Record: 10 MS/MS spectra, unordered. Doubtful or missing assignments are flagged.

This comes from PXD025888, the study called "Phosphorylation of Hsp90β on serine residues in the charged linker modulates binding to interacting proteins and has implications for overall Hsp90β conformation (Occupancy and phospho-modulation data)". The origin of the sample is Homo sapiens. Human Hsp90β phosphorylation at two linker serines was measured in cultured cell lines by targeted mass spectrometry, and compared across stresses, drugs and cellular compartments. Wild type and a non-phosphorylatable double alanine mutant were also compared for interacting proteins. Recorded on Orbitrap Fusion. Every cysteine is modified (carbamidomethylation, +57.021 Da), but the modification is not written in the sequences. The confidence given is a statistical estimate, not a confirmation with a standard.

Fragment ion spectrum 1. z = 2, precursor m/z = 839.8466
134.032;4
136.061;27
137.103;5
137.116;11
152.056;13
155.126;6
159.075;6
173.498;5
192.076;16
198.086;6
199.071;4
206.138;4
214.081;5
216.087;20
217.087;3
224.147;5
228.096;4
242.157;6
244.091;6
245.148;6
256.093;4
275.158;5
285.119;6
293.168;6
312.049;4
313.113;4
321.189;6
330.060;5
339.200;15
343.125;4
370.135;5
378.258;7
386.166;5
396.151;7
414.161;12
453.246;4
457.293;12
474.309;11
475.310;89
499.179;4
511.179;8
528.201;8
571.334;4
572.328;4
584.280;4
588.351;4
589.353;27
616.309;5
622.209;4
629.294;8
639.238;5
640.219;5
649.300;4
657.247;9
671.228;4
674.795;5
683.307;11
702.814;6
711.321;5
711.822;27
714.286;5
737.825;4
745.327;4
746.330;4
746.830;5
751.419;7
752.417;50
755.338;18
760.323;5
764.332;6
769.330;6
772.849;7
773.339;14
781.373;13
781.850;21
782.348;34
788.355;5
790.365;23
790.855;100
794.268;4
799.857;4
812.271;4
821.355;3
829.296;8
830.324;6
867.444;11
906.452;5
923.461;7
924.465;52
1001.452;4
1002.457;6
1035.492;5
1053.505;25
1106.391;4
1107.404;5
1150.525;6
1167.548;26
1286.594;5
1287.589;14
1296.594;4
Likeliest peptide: ASGS[+79.9663]ENEGDYNPGR[+10.0083]K[+8.0142]
Probability: 0.99
Competing matches: -
Mods: phosphorylation on S4, a heavy SILAC label on R14 and a heavy SILAC label on K15
Elemental formula: C51[13C]12H98N15[15N]6O30P
Observed mass: 1677.679 Da
Stretches of unproven order: A1-S2, G3-S4, G13-R14
Explained peaks: 137.116 [y1-18], 155.126 [y1], 159.075 [b2], 198.086 [b3-18], 244.091 [internal EN], 285.119 [b4-98], 321.189 [internal PGR[+10.0083]], 378.258 [y3], 414.161 [b5-98], 457.293 [y4-18], 475.310 [y4], 528.201 [b6-98], 572.328 [y5-17], 584.280 [y10(2+)], 589.353 [y5], 657.247 [b7-98], 683.307 [y12-98(2+)], 711.822 [y13-98(2+)], 752.417 [y6], 755.338 [y14-98(2+)], 790.855 [precursor-98(2+)], 829.296 [b9-98], 867.444 [y7], 906.452 [y8-18], 924.465 [y8], 1035.492 [y9-18], 1053.505 [y9], 1106.391 [b11-98], 1107.404 [b11-98 isotope], 1150.525 [y10-17], 1167.548 [y10], 1296.594 [y11]

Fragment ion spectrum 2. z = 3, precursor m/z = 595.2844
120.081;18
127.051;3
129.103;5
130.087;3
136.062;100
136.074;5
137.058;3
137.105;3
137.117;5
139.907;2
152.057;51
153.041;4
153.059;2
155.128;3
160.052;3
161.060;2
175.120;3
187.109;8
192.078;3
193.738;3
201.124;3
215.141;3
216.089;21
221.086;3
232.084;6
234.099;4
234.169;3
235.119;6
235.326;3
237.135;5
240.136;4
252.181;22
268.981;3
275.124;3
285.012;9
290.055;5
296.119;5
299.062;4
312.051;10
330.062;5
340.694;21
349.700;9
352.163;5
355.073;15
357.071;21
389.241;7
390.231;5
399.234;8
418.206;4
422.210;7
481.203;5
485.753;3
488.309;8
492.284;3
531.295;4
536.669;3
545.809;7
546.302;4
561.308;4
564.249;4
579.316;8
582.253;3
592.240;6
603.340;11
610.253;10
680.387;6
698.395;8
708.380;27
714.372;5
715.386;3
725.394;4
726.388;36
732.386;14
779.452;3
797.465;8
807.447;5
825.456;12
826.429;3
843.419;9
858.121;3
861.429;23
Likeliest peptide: ETR[+10.0083]IS[+79.9663]FVEEDVHPK[+8.0142]
Probability: 0.90
Competing matches: ET[+79.9663]R[+10.0083]ISFVEEDVHPK[+8.0142] (0.10)
The peaks do not settle the modification site.
Mods: a heavy SILAC label on R3, phosphorylation on S5 and a heavy SILAC label on K14
Elemental formula: C62[13C]12H117N14[15N]6O28P
Observed mass: 1782.831 Da
Stretches of unproven order: E1-V7
Explained peaks, assuming the first: 120.081 [imm F], 137.117 [y1-18], 155.128 [y1], 234.169 [y2-18], 252.181 [y2], 352.163 [internal DVH], 389.241 [y3], 422.210 [y7-18(2+)], 481.203 [internal EDVH], 488.309 [y4], 492.284 [b4-18], 579.316 [b5-98], 582.253 [b9-18(2+)], 603.340 [y5], 714.372 [y6-18], 715.386 [y6-18 isotope], 726.388 [b6-98], 732.386 [y6], 825.456 [b7-98], 843.419 [y7-18], 861.429 [y7]

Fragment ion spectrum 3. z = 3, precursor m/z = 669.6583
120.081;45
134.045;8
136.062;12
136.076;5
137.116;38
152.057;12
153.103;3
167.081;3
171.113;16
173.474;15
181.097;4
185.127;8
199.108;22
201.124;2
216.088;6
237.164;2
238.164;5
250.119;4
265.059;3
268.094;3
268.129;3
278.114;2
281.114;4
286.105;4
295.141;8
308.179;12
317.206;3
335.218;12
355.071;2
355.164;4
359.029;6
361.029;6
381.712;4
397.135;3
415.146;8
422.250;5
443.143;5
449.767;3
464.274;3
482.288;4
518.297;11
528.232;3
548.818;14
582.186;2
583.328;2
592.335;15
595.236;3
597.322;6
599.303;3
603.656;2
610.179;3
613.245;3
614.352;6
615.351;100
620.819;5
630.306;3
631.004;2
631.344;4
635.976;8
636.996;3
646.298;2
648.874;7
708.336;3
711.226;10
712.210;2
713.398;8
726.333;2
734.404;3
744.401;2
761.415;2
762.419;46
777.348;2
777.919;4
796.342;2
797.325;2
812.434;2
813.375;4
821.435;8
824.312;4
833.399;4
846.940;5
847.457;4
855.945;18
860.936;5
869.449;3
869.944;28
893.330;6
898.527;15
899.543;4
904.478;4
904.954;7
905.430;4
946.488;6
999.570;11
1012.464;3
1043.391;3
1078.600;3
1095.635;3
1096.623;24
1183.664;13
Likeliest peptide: TPS[+79.9663]SEEISPTK[+8.0142]FPGLYR[+10.0083]
Probability: 0.70
Competing matches: TPSS[+79.9663]EEISPTK[+8.0142]FPGLYR[+10.0083] (0.30)
The peaks do not settle the modification site.
Observed mass: 2005.953 Da
Explained peaks, assuming the first: 120.081 [imm F], 136.076 [imm Y], 171.113 [a2], 181.097 [b2-18], 185.127 [y1], 199.108 [b2], 201.124 [internal IS], 238.164 [internal TK[+8.0142]], 265.059 [internal PS[+79.9663]], 268.129 [b3-98], 308.179 [y5(2+)], 317.206 [internal PTK[+8.0142]-18], 335.218 [internal PTK[+8.0142]], 355.164 [b4-98], 381.712 [y6(2+)], 422.250 [internal SPTK[+8.0142]], 449.767 [y7(2+)], 482.288 [internal PTK[+8.0142]F], 518.297 [y4], 548.818 [y9(2+)], 582.186 [b5], 583.328 [y10-18(2+)], 592.335 [y10(2+)], 610.179 [internal PS[+79.9663]SEE], 613.245 [b6-98], 615.351 [y5], 635.976 [y16(3+)], 636.996 [precursor-98(3+)], 648.874 [y11(2+)], 711.226 [b6], 713.398 [y12(2+)], 726.333 [b7-98], 762.419 [y6], 777.919 [y13(2+)], 812.434 [y14-18(2+)], 821.435 [y14(2+)], 824.312 [b7], 855.945 [y15-98(2+)], 893.330 [b8-18], 898.527 [y7], 899.543 [y7 isotope], 904.478 [y16-98(2+)], 999.570 [y8], 1096.623 [y9], 1183.664 [y10]

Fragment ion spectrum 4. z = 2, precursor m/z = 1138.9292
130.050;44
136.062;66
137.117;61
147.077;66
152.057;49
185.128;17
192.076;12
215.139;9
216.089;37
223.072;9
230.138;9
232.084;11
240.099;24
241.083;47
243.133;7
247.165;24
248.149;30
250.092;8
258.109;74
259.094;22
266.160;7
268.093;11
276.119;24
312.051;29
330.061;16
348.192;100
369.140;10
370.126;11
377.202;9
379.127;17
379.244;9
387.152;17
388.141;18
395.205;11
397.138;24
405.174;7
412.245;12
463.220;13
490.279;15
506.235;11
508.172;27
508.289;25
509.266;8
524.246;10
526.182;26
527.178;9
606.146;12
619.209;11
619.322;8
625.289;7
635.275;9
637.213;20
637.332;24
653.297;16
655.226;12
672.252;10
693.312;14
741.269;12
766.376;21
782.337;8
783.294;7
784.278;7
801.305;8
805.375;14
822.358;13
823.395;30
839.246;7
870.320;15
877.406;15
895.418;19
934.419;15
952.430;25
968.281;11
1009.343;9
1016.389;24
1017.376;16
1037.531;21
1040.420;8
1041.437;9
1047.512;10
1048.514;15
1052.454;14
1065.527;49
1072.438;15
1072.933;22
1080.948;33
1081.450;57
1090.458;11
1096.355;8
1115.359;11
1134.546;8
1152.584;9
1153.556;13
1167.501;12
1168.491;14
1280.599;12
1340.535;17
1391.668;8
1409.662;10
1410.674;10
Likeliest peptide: LEK[+8.0142]EEEEGISQES[+79.9663]S[+79.9663]EEEQ
Probability: 0.95
Competing matches: -
Mods: a heavy SILAC label on K3, phosphorylation on S13 and phosphorylation on S14
Elemental formula: C78[13C]6H135N19[15N]2O48P2
Observed mass: 2275.844 Da
Stretches of unproven order: L1-E2, S10-Q11, S13-E16
Explained peaks: 130.050 [y1-17], 147.077 [y1], 215.139 [a2], 243.133 [b2], 258.109 [y2-18], 259.094 [y2-17], 276.119 [y2], 379.244 [b3], 387.152 [y3-18], 388.141 [y3-17], 395.205 [internal EK[+8.0142]E], 490.279 [b4-18], 508.289 [b4], 524.246 [internal EK[+8.0142]EE], 619.322 [b5-18], 637.332 [b5], 766.376 [b6], 877.406 [b7-18], 895.418 [b7], 934.419 [b8-18], 952.430 [b8], 1009.343 [y16-17(2+)], 1037.531 [a9], 1047.512 [b9-18], 1048.514 [b9-17], 1065.527 [b9], 1134.546 [b10-18], 1280.599 [b11], 1391.668 [b12-18], 1409.662 [b12], 1410.674 [b12 isotope]

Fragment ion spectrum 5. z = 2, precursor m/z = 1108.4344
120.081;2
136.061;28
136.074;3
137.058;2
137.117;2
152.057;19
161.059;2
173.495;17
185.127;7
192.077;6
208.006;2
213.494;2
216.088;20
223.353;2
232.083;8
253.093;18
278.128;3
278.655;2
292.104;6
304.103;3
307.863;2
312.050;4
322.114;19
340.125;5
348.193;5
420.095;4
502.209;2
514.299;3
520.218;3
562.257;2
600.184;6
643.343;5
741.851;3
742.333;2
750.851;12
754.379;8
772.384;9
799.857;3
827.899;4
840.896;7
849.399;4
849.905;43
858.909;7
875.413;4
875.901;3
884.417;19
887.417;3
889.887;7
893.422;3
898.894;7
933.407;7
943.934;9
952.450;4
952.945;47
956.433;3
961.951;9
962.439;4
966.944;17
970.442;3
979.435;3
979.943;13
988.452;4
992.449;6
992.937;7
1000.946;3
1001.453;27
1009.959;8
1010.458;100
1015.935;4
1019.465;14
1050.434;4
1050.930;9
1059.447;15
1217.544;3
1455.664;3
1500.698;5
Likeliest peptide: DHS[+79.9663]PTPSVFNS[+79.9663]DEER[+10.0083]YR[+10.0083]
Probability: 0.90
Competing matches: DHS[+79.9663]PTPS[+79.9663]VFNSDEER[+10.0083]YR[+10.0083] (0.05)
The peaks do not settle the modification site.
Mods: phosphorylation on S3, phosphorylation on S11, a heavy SILAC label on R15 and a heavy SILAC label on R17
Elemental formula: C74[13C]12H128N18[15N]8O38P2
Observed mass: 2214.854 Da
Stretches of unproven order: P4-T5, P6-S11
Explained peaks, assuming the first: 120.081 [imm F], 136.074 [imm Y], 185.127 [y1], 253.093 [b2], 322.114 [b3-98], 348.193 [y2], 420.095 [b3], 514.299 [y3], 520.218 [b5-98], 600.184 [b5-18], 643.343 [y4], 750.851 [y12-98(2+)], 754.379 [y5-18], 772.384 [y5], 799.857 [y12(2+)], 849.905 [y14-98(2+)], 887.417 [y6], 889.887 [y14-18(2+)], 898.894 [y14(2+)], 933.407 [y15-98(2+)], 956.433 [y7-98], 1050.930 [y16(2+)], 1059.447 [precursor-98(2+)], 1217.544 [y9-98], 1500.698 [y12-98]

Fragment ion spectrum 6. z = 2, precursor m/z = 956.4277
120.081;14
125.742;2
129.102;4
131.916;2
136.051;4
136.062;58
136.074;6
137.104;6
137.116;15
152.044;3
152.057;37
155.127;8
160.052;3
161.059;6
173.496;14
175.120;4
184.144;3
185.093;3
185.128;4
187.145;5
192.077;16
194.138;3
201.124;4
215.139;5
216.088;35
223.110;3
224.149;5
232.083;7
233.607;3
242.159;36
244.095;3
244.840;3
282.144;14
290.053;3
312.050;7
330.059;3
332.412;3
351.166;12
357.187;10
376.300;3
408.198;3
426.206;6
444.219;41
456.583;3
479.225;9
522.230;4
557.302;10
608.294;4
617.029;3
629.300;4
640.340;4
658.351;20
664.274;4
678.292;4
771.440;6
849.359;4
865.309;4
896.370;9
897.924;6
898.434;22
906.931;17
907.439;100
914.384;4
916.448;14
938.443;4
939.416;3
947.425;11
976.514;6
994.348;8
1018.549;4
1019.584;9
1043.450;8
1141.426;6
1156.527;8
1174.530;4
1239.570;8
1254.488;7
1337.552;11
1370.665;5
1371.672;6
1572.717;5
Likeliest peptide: R[+10.0083]DS[+79.9663]QSSNEFLTISDSK[+8.0142]
Probability: 0.75
Competing matches: R[+10.0083]DSQS[+79.9663]SNEFLTISDSK[+8.0142] (0.15); R[+10.0083]DSQSS[+79.9663]NEFLTISDSK[+8.0142] (0.10)
The peaks do not settle the modification site.
Observed mass: 1910.841 Da
Explained peaks, assuming the first: 120.081 [imm F], 137.116 [y1-18], 155.127 [y1], 187.145 [internal LT-28], 201.124 [internal IS], 215.139 [internal LT], 224.149 [y2-18], 242.159 [y2], 244.095 [internal NE], 282.144 [b2], 351.166 [b3-98], 357.187 [y3], 426.206 [y4-18], 444.219 [y4], 479.225 [b4-98], 522.230 [b9-98(2+)], 557.302 [y5], 629.300 [b11-98(2+)], 640.340 [y6-18], 658.351 [y6], 678.292 [b11(2+)], 771.440 [y7], 865.309 [b7], 896.370 [b8-98], 907.439 [precursor-98(2+)], 947.425 [precursor-18(2+)], 994.348 [b8], 1043.450 [b9-98], 1141.426 [b9], 1156.527 [b10-98], 1254.488 [b10], 1337.552 [b11-18], 1370.665 [b12-98], 1371.672 [b12-98 isotope], 1572.717 [b14-98]

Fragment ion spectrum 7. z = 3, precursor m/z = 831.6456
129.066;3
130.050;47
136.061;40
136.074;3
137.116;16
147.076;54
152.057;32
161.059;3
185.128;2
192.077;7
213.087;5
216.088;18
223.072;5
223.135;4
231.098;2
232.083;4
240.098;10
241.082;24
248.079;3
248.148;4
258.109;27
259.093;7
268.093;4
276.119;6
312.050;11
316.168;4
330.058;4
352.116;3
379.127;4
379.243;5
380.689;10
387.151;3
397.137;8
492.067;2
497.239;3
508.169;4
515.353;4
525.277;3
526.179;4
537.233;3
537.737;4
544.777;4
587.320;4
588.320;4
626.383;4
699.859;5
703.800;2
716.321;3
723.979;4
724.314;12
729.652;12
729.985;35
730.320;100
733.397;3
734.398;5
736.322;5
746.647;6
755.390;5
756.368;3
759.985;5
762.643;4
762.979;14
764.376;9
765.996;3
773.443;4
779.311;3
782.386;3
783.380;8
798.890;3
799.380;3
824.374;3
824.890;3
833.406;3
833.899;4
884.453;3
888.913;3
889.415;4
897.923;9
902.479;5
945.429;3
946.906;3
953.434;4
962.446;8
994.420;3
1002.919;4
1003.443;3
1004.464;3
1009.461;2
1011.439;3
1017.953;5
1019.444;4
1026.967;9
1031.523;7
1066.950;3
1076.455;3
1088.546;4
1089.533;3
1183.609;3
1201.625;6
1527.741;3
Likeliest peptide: K[+8.0142]LEK[+8.0142]EEEEGIS[+79.9663]QES[+79.9663]S[+79.9663]EEEQ
Probability: 0.99
Competing matches: -
Mods: a heavy SILAC label on K1, a heavy SILAC label on K4, phosphorylation on S11, phosphorylation on S14 and phosphorylation on S15
Elemental formula: C78[13C]12H148N19[15N]4O52P3
Observed mass: 2491.915 Da
Stretches of unproven order: K1-E3, S11-E17
Explained peaks: 129.066 [y1-18], 130.050 [y1-17], 147.076 [y1], 258.109 [y2-18], 259.093 [y2-17], 276.119 [y2], 379.243 [b3], 387.151 [y3-18], 515.353 [b4], 544.777 [b9(2+)], 626.383 [b5-18], 699.859 [b12-98(2+)], 764.376 [b13-98(2+)], 773.443 [b6], 902.479 [b7], 1031.523 [b8], 1088.546 [b9], 1089.533 [b9 isotope], 1183.609 [b10-18], 1201.625 [b10], 1527.741 [b13-98]

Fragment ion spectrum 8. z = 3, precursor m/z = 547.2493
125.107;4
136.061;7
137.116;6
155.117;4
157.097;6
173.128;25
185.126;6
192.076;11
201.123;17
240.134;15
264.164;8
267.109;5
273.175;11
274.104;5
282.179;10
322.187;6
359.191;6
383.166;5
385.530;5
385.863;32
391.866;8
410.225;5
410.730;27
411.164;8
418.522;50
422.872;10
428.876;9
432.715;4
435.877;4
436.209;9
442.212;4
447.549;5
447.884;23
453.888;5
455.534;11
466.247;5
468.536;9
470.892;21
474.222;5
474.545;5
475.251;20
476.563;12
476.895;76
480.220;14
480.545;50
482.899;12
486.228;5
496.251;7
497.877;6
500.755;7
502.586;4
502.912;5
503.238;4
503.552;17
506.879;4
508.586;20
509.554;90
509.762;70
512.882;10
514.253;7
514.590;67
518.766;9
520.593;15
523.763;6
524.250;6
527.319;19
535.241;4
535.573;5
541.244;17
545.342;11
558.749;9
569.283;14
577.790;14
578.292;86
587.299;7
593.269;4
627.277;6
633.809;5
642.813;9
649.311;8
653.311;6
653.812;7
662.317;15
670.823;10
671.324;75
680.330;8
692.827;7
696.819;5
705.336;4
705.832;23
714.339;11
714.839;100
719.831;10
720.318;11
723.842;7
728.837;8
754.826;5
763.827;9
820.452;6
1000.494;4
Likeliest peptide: LSGEHS[+79.9663]ESSTPR[+10.0083]PR[+10.0083]
Probability: 0.98
Competing matches: -
Mods: phosphorylation on S6, a heavy SILAC label on R12 and a heavy SILAC label on R14
Elemental formula: C50[13C]12H103N14[15N]8O27P
Observed mass: 1638.726 Da
Stretches of unproven order: G3-E4, S8-T10, P11-R12
Explained peaks: 173.128 [a2], 185.126 [y1], 201.123 [b2], 240.134 [b3-18], 267.109 [internal EH], 273.175 [y4(2+)], 274.104 [internal SGE], 282.179 [y2], 410.730 [y7(2+)], 411.164 [internal SGEH], 466.247 [y8-18(2+)], 475.251 [y8(2+)], 480.545 [y12(3+)], 496.251 [a5], 509.554 [y13(3+)], 509.762 [y9-98(2+)], 514.590 [precursor-98(3+)], 524.250 [b5], 541.244 [precursor-18(3+)], 545.342 [y4], 558.749 [y9(2+)], 578.292 [y10-98(2+)], 593.269 [b6-98], 627.277 [y10(2+)], 642.813 [y11-98(2+)], 671.324 [y12-98(2+)], 714.839 [y13-98(2+)], 720.318 [y12(2+)], 754.826 [y13-18(2+)], 763.827 [y13(2+)], 820.452 [y7]

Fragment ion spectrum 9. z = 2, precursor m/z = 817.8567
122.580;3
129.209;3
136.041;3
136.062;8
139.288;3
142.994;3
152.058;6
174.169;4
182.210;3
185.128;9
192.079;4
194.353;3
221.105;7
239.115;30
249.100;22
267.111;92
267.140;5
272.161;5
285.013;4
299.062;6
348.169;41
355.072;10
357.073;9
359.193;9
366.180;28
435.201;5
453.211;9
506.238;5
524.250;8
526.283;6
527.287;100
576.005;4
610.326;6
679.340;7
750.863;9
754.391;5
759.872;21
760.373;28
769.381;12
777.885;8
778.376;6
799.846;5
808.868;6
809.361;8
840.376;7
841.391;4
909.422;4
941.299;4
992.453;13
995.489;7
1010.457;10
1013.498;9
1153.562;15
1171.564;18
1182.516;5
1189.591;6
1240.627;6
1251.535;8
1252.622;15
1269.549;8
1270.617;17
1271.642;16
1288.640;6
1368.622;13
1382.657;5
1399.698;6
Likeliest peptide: HEVSASTQST[+79.9663]PASSR[+10.0083]
Probability: 0.85
Competing matches: HEVSASTQS[+79.9663]TPASSR[+10.0083] (0.10)
The peaks do not settle the modification site.
Mods: phosphorylation on T10 and a heavy SILAC label on R15
Elemental formula: C55[13C]6H102N17[15N]4O29P
Observed mass: 1633.699 Da
Stretches of unproven order: H1-E2, S6-Q8, S9-T10, P11-A12
Explained peaks, assuming the first: 185.128 [y1], 239.115 [a2], 249.100 [b2-18], 267.111 [b2], 272.161 [y2], 348.169 [b3-18], 359.193 [y3], 366.180 [b3], 435.201 [b4-18], 453.211 [b4], 506.238 [b5-18], 524.250 [b5], 527.287 [y5], 610.326 [y6-98], 808.868 [precursor-18(2+)], 809.361 [precursor-17(2+)], 840.376 [b8], 841.391 [b8 isotope], 909.422 [b9-18], 1010.457 [b10-98], 1013.498 [y10-98], 1171.564 [y12-98], 1182.516 [y11], 1251.535 [y12-18], 1269.549 [y12], 1270.617 [y13-98], 1271.642 [y13-98 isotope], 1368.622 [y13], 1399.698 [y14-98]

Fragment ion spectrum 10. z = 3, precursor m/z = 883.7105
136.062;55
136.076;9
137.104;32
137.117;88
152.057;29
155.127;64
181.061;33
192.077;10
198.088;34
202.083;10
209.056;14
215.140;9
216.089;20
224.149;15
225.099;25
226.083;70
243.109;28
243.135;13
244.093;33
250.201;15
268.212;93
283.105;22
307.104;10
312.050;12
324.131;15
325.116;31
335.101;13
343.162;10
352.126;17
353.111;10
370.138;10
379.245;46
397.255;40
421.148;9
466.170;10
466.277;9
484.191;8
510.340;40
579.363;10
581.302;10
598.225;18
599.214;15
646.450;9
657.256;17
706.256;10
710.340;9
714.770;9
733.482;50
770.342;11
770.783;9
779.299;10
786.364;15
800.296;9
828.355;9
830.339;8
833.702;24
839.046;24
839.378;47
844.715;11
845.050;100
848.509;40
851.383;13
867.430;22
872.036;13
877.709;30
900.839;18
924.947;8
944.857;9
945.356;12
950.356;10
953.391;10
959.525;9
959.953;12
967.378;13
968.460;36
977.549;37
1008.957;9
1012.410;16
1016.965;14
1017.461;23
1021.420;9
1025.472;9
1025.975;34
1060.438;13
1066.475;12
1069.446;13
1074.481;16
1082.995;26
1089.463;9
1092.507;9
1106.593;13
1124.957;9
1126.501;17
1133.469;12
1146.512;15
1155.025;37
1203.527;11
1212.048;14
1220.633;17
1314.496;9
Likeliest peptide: QNGSNDSDR[+10.0083]YS[+79.9663]DNEEDSK[+8.0142]IELK[+8.0142]
Probability: 0.98
Competing matches: -
Mods: a heavy SILAC label on R9, phosphorylation on S11, a heavy SILAC label on K18 and a heavy SILAC label on K22
Elemental formula: C83[13C]18H160N23[15N]8O49P
Observed mass: 2648.110 Da
Stretches of unproven order: Q1-N2, G3-D6, S7-D12
Explained peaks: 136.076 [imm Y], 137.117 [y1-18], 155.127 [y1], 202.083 [internal SN], 215.140 [internal IE-28], 224.149 [internal SK[+8.0142]], 225.099 [b2-18], 226.083 [b2-17], 243.109 [b2], 243.135 [internal IE], 244.093 [internal NE], 250.201 [y2-18], 268.212 [y2], 283.105 [b3-17], 370.138 [b4-17], 379.245 [y3-18], 397.255 [y3], 466.277 [internal SK[+8.0142]IE], 510.340 [y4], 598.225 [b6-18], 599.214 [b6-17], 646.450 [y5], 733.482 [y6], 848.509 [y7], 867.430 [y14-98(2+)], 877.709 [precursor-18(3+)], 924.947 [y15-98(2+)], 967.378 [b9-17], 968.460 [y16-98(2+)], 977.549 [y8], 1017.461 [y16(2+)], 1021.420 [b18-98(2+)], 1025.975 [y17-98(2+)], 1082.995 [y18-98(2+)], 1106.593 [y9], 1155.025 [y20-98(2+)], 1212.048 [y21-98(2+)], 1220.633 [y10]